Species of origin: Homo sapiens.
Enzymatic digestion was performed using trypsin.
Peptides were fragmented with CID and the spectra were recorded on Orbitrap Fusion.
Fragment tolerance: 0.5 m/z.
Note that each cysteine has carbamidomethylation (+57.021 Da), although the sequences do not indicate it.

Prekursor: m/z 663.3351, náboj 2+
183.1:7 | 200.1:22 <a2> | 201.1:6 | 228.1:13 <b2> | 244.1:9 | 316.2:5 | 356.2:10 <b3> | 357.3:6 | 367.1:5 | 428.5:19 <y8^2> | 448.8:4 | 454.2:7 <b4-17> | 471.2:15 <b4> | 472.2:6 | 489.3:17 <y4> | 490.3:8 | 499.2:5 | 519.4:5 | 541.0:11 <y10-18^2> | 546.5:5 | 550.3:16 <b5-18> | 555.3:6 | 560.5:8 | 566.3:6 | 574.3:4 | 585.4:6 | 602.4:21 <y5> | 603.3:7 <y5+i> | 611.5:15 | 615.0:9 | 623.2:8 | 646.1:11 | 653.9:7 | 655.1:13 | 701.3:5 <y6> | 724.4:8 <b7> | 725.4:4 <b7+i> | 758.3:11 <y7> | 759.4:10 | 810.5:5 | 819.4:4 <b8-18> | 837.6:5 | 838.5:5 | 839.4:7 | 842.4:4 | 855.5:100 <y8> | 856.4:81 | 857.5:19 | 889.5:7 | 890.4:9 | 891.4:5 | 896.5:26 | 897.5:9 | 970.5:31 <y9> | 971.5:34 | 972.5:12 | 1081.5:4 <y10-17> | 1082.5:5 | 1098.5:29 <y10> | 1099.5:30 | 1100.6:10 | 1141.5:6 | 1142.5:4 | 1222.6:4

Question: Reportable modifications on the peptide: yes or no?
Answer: No, there is none to report.

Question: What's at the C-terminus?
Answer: Arginine [R].

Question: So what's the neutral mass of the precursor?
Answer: Neutral mass: 1324.656 Da; formula: (m/z − 1.00728) × 2.

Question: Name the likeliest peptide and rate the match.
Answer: NLQDPGVLGCPR 0.99

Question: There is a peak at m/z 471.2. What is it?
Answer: You are looking at b4 at m/z 471.2, which corresponds to the first 4 residues (NLQD), charge 1+.